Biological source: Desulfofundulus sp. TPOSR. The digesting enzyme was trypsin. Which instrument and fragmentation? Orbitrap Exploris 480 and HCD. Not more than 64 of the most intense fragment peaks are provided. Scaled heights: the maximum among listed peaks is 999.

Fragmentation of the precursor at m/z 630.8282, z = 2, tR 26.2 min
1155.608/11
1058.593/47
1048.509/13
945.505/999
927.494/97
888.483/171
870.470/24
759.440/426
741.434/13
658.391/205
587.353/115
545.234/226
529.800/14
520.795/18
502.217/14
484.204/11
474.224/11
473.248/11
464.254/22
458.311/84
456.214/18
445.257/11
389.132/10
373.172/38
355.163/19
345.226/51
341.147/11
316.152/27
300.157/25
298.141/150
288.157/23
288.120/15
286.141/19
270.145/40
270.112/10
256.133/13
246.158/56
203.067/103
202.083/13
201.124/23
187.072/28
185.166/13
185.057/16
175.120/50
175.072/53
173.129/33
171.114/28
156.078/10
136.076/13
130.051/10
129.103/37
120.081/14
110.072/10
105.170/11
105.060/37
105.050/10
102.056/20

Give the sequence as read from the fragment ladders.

The 2+ precursor at m/z 630.8282 corresponds to a neutral mass of 1259.642 Da.

y ladder as read from the C-terminus, with water plus a proton (19.018) as the base:
y1 175.120: +156.102 = R
y2 246.158: +71.038 = A
y3 345.226: +99.068 = V
y4 458.311: +113.085 = L/I
y5 587.353: +129.042 = E
y6 658.391: +71.038 = A
y7 759.440: +101.049 = T
y8 888.483: +129.043 = E
y9 945.505: +57.022 = G
y10 1058.593: +113.088 = L/I
The last y ion falls 202.06 short of MH+, which corresponds to a gap that could be D + S

The b-ion series, read from the N-terminus, with a start of 1.007 (one proton):
b2 203.067: +202.060 = a gap that could be A + M, or C + V, or D + S
b3 316.152: +113.085 = L/I
b4 373.172: +57.020 = G
b5 502.217: +129.045 = E

So far the sequence reads <202.060>LGETAELVAR, with masses in place of the unread parts. I and L are not distinguished.

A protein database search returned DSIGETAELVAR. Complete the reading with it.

DS accounts for the 202.060 gap (calc. 202.059).
The whole peptide comes to 1259.636 Da, against 1259.642 measured.

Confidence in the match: firm
Fragment assignments:
102.056 → imm E
171.114 → internal IG
173.129 → internal SI-CO
175.072 → a2
175.120 → y1
185.057 → b2-H2O
187.072 → internal GE
201.124 → internal SI
203.067 → b2
246.158 → y2
270.112 → internal GET-H2O
288.120 → internal GET
288.157 → a3
298.141 → b3-H2O
300.157 → internal IGE
316.152 → b3
345.226 → y3
355.163 → b4-H2O
373.172 → b4
458.311 → y4
464.254 → y9-H2O²⁺
474.224 → a5
484.204 → b5-H2O
502.217 → b5
520.795 → y10-H2O²⁺
529.800 → y10²⁺
587.353 → y5
658.391 → y6
741.434 → y7-H2O
759.440 → y7
870.470 → y8-H2O
888.483 → y8
927.494 → y9-H2O
945.505 → y9
1058.593 → y10